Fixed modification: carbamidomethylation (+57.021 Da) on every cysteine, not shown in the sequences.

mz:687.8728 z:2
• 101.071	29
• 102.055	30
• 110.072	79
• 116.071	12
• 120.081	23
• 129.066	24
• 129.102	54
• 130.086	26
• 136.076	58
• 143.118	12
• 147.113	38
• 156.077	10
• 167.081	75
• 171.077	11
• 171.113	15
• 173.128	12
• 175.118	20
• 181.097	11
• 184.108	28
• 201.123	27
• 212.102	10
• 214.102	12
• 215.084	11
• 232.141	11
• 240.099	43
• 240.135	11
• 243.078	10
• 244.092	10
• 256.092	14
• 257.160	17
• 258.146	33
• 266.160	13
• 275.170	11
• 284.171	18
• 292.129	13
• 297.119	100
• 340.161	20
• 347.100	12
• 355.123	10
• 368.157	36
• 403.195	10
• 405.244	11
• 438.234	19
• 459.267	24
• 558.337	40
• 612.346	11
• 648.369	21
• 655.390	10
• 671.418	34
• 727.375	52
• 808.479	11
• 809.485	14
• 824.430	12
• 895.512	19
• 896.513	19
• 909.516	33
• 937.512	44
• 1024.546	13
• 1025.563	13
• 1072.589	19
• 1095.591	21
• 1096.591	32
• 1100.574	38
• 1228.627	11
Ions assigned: 147.113 -> y1 +K; 275.170 -> y2 +Q; 438.234 -> y3 +Y; 648.369 -> y5 +PI; 612.346 -> b5; 727.375 -> b6 +D; 824.430 -> b7 +P; 937.512 -> b8 +I; 1100.574 -> b9 +Y; 1228.627 -> b10 +Q; 129.102 -> y1-H2O; 130.086 -> y1-NH3; 257.160 -> y2-H2O; 258.146 -> y2-NH3; 201.123 -> a2; 909.516 -> a8; 101.071 -> imm Q; 136.076 -> imm Y
Ranking:
  DLNLRDPIYQK (prob. 0.99)
Modifications: none | Molecular formula: C61H99N17O19 | Theoretical neutral mass: 1373.7303 Da | Precursor mass error: +0.5 ppm | Intensity explained: 35% | Source protein: S-adenosylmethionine synthase (DPMN_024154, A0A9D4RC16) | Order not shown by the fragments: D1-R5
Further peaks fit a co-eluting peptide: QMEQDCAVAESHLVNIGR (3+), giving 175.118 -> y1; 232.141 -> y2; 459.267 -> y4; 558.337 -> y5; 671.418 -> y6; 808.479 -> y7; 895.512 -> y8; 1024.546 -> y9; 1095.591 -> y10

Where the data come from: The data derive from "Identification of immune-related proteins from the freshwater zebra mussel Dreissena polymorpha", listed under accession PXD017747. The origin of the sample is Dreissena polymorpha. Enzyme used for proteolysis: trypsin. The instrument was Q Exactive HF.